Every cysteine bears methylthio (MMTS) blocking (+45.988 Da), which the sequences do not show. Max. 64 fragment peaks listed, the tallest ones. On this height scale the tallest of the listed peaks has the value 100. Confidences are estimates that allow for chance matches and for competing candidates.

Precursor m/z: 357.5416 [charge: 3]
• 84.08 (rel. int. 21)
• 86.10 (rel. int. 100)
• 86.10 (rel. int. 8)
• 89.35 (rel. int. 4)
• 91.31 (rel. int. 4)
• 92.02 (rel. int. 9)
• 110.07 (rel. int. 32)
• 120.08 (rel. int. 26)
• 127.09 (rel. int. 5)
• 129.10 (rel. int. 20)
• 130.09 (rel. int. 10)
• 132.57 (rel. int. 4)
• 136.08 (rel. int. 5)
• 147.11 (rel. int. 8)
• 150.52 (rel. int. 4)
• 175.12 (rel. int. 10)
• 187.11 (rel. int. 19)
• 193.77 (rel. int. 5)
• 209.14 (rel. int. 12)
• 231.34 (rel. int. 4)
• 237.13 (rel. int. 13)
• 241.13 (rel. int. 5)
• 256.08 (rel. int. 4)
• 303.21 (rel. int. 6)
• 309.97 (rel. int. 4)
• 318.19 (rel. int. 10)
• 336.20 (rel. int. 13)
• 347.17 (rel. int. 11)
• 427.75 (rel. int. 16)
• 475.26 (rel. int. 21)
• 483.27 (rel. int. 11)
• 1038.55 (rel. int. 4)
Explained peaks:
84.08 immonium K-NH3
86.10 immonium L/I
110.07 immonium H
120.08 immonium F
129.10 y1-H2O
130.09 y1-NH3
147.11 y1
209.14 a2
237.13 b2
303.21 y2
318.19 b3-H2O
336.20 b3
475.26 y4
483.27 b4
Best match: HVVFIGDRK [almost certain, 99%]
Mods: none | Theoretical neutral mass: 1069.6033 Da | Precursor mass error: -0.3 ppm | Bonds covered: 6 of 8 | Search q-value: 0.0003 | Order taken from the database: H1-V2, G6-D7

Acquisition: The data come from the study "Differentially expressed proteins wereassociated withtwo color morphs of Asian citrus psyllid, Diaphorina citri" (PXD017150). Origin (species): Diaphorina citri. Digestion was done with trypsin. MS used: Q Exactive.